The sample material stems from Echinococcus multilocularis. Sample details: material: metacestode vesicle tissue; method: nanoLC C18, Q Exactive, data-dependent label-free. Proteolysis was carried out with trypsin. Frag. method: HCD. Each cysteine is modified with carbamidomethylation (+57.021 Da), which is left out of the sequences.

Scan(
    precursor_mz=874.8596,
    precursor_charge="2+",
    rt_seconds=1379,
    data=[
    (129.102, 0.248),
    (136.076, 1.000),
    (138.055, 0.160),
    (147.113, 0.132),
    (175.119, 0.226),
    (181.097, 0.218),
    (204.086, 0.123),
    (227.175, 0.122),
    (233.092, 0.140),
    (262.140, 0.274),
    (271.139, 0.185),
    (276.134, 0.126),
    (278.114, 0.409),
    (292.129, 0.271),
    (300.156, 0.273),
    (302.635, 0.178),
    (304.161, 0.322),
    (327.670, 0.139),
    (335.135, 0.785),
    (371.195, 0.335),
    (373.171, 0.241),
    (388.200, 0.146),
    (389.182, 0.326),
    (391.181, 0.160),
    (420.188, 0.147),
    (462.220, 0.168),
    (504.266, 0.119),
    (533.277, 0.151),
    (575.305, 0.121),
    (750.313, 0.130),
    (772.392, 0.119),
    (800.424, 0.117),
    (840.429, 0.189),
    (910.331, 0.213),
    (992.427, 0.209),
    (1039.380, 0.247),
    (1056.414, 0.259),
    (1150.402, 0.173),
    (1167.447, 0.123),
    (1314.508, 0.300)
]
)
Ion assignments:
y1 +K 147.113
y2 +D 262.140
y3 +E 391.181
y4 +A 462.220
y6 +CQ 750.313
y7 +C 910.331
y8 +E 1039.380
y9 +Q 1167.447
y10 +F 1314.508
b2 +YN 278.114
b3 +G 335.135
y1-H2O 129.102
y3-H2O 373.171
y9-NH3 1150.402
internal NGV 271.139
internal FQ 276.134
imm(Y) 136.076
ID: YNGVFQECCQAEDK with an M+1 precursor
Confidence in the match: fairly high
Close rivals: -
Modifications: only the fixed ones | Formula: C72H106N20O27S2 | Measured neutral mass: 1747.705 Da (M+1 peak)